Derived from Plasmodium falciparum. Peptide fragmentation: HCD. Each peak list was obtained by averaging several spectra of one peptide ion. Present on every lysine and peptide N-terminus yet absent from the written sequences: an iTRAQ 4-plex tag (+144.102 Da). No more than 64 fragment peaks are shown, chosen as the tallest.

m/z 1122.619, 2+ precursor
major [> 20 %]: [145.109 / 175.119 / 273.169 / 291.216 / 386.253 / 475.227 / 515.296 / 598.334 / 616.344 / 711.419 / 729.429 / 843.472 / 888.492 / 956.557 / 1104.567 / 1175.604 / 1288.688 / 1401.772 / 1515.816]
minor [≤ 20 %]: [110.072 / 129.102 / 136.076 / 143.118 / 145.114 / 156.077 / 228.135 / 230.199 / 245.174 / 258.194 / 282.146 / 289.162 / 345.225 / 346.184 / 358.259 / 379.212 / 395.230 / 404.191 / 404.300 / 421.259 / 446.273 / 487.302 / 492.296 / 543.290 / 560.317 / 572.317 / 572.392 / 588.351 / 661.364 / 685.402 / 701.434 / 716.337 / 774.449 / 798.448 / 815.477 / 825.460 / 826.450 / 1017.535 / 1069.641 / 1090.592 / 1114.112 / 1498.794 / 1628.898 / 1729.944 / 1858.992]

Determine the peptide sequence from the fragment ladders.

Precursor m/z = 1122.619, charge = 2+, neutral mass = 2243.223 Da.

y ladder as read from the C-terminus, with water plus a proton (19.018) as the base:
y1 175.119: +156.101 = R
y3 345.225: +170.106 = maybe A + V, or G + L/I; order not shown
y4 446.273: +101.048 = T
y5 560.317: +114.044 = N
y6 661.364: +101.047 = T
y7 774.449: +113.085 = L/I
y8 888.492: +114.043 = N
y9 1017.535: +129.043 = E
y10 1104.567: +87.032 = S
y11 1175.604: +71.037 = A
y12 1288.688: +113.084 = L/I
y13 1401.772: +113.084 = L/I
y14 1515.816: +114.044 = N
y15 1628.898: +113.082 = L/I
y16 1729.944: +101.046 = T
y17 1858.992: +129.048 = E
What remains between the final y ion and the whole peptide (MH+)? 385.24 = maybe L/I + Q, after taking off the terminal +144.10; order not shown

The b ladder begins at 1.007 (a proton) and is read from the N-terminus:
b1 273.169: +272.162 = Q with the terminal +144.10
b2 386.253: +113.084 = L/I
b3 515.296: +129.043 = E
b4 616.344: +101.048 = T
b5 729.429: +113.085 = L/I
b6 843.472: +114.043 = N
b7 956.557: +113.085 = L/I
b8 1069.641: +113.084 = L/I

Result: QLETLNLLASENLTNT(170.106 Da)R, incomplete where a mass is shown. Leu and Ile weigh the same, so both are written L.

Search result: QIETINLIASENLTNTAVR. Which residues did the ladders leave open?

170.106: AV, 170.106 by calculation
The whole peptide comes to 2243.224 Da, against 2243.223 measured.

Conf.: very strong, 99%
What each peak is: intact tag 145.109, y1 175.119, IN internal 228.135, a1 245.174, b1 273.169, y3 345.225, a2 358.259, b2 386.253, y4 446.273, a3 487.302, b3 515.296, y5-NH3 543.290, y5 560.317, a4 588.351, b4-H2O 598.334, b4 616.344, y6 661.364, a5 701.434, b5-H2O 711.419, b5 729.429, y7 774.449, a6 815.477, b6-H2O 825.460, b6-NH3 826.450, b6 843.472, y8 888.492, b7 956.557, y9 1017.535, b8 1069.641, y10 1104.567, prec-NH3++ 1114.112, y11 1175.604, y12 1288.688, y13 1401.772, y14-NH3 1498.794, y14 1515.816, y15 1628.898, y16 1729.944, y17 1858.992